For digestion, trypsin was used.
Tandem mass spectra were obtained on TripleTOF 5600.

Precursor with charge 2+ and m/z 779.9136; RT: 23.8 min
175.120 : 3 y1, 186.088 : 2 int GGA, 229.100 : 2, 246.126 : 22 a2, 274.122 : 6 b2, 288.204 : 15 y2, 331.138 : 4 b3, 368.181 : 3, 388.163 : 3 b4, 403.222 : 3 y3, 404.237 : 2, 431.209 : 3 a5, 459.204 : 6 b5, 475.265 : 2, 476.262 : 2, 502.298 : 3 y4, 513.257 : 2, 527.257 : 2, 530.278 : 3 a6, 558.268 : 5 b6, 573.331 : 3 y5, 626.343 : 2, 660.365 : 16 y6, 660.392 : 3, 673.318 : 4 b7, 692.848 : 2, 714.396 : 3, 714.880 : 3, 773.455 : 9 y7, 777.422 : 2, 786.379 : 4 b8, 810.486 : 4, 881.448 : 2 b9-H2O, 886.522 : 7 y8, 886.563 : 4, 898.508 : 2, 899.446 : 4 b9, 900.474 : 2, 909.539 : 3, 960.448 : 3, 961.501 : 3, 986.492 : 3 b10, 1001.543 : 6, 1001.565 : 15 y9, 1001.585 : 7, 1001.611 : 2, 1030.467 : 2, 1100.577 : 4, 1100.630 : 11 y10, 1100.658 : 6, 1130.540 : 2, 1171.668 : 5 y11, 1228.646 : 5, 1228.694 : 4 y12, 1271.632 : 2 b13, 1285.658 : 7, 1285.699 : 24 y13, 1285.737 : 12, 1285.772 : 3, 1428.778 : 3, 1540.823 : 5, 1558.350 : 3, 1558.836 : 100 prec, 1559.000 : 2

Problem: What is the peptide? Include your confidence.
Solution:
1. C[Carbamidomethyl]IGGAVDLISAVDIR (0.99)

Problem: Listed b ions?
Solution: b2, b3, b4, b5, b6, b7, b8, b9, b10 and b13.

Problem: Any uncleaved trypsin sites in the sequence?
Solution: Zero.

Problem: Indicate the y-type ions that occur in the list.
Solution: y1, y2, y3, y4, y5, y6, y7, y8, y9, y10, y11, y12 and y13.